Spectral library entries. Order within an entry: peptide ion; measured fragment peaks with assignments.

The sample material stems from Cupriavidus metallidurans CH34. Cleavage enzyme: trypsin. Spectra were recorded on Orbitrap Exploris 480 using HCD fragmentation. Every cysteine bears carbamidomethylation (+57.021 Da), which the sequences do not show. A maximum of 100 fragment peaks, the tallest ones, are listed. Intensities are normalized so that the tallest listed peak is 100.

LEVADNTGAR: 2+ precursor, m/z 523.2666
	110.071; 5
	129.102; 25
	133.061; 6
	147.113; 2
	156.076; 3
	157.133; 100
	167.081; 4
	175.118; 21 y1
	183.113; 3
	185.055; 2
	185.128; 17
	195.076; 8
	199.180; 6
	201.123; 6
	212.103; 3
	215.139; 27 a2
	229.119; 5
	231.062; 4
	240.134; 4
	243.133; 26 b2
	244.091; 6
	250.091; 2
	258.110; 4
	304.162; 11
	342.202; 3 b3
	345.149; 2
	359.116; 4
	433.205; 6
	482.237; 3
	501.731; 3
	509.232; 3
	509.735; 9
	510.234; 12
	518.264; 13 y5
	519.249; 3
	562.242; 3
	563.245; 4
	576.254; 5
	576.758; 9
	633.291; 13 y6
	633.774; 6
	634.272; 14
	634.775; 22
	649.277; 13
	650.281; 20
	651.282; 24
	690.810; 7
	691.318; 15
	704.329; 26 y7
	705.343; 7
	769.391; 3
	777.369; 8
	778.373; 12
	779.376; 15
	780.390; 12
	781.383; 7
	803.400; 26 y8
	890.401; 3
	907.423; 9
	908.426; 11
	909.424; 13
	932.446; 10 y9
	1036.482; 3
	1037.484; 4
ID confidence: secure

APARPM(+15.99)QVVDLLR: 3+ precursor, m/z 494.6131
	155.119; 16
	157.097; 14
	157.134; 46
	158.093; 16 y1-NH3
	159.077; 28
	159.092; 19
	166.061; 16
	169.097; 40 b2
	169.134; 36
	171.113; 22
	173.128; 24
	175.119; 100 y1
	181.097; 25
	183.113; 16
	185.129; 17
	185.165; 24
	186.124; 15
	187.071; 15
	187.108; 17
	187.144; 28
	197.129; 48
	199.180; 24
	200.140; 27
	201.124; 41
	215.138; 53
	217.137; 13
	217.428; 11
	227.177; 13
	229.117; 24
	239.115; 25
	239.148; 13
	240.098; 15
	240.132; 16 b3
	242.148; 16
	244.093; 20
	254.640; 12
	256.132; 13
	258.146; 20
	279.096; 13
	280.167; 14
	282.147; 14
	285.153; 18
	293.660; 15
	294.153; 13
	310.177; 23
	320.666; 15 b6^2
	325.193; 20
	329.189; 16
	330.186; 16
	335.179; 25
	337.160; 12
	340.149; 14
	343.237; 13
	349.178; 42
	357.253; 17
	359.238; 16
	376.205; 13
	398.711; 14
	401.287; 54 y3
	427.221; 13
	470.262; 12
	476.262; 16 b5-NH3
	516.312; 74 y4
	533.330; 12
	536.245; 15
	548.306; 13
	558.337; 38
	590.358; 23
	597.309; 15
	614.311; 12
	615.386; 86 y5
	625.374; 58 y11-CH4SO^2
	629.371; 25
	630.362; 15
	640.325; 16 b6
	648.857; 16 y11-NH3^2
	649.374; 17
	657.372; 74 y11^2
	673.902; 41 y12-CH4SO^2
	674.400; 42 y12-CH4SO^2 M+1
	697.346; 19 PARPM(+15.99)Q internal
	698.342; 20
	705.899; 26 y12^2
	714.454; 42 y6
	744.396; 36
	768.380; 16 b7
	803.434; 13
	823.443; 17
	1024.964; 13
ID confidence: secure